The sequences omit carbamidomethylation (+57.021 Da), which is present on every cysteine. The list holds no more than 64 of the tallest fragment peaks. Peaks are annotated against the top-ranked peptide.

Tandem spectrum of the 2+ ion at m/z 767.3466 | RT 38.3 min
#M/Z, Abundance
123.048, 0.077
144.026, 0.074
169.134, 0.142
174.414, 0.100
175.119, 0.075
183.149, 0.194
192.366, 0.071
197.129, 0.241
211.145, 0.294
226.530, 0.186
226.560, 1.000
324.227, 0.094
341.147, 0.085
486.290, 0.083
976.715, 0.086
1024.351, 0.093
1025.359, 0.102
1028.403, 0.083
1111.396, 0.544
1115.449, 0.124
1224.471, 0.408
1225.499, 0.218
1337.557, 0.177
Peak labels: 169.134: a2 | 175.119: y1 | 197.129: b2 | 324.227: int(PII) | 1024.351: y9 | 1025.359: y9 13C | 1111.396: y10 | 1224.471: y11 | 1337.557: y12
Call: VPIISGDCDDEGTR
Estimated confidence: highly likely
Modified residues: only the fixed ones; Theoretical neutral mass: 1532.6777 Da; Precursor mass error: +0.6 ppm; Matched intensity: 41%; Protein: Carboxylic ester hydrolase (FOMPIDRAFT_1038943, S8DKC7); Residues whose order the peaks leave open: V1-P2, G6-T13

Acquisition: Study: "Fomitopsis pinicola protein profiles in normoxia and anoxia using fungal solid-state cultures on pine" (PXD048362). Organism(s): Fomitopsis pinicola. The peptides come from proteins digested with trypsin. Instrument for these spectra: Orbitrap Exploris 480.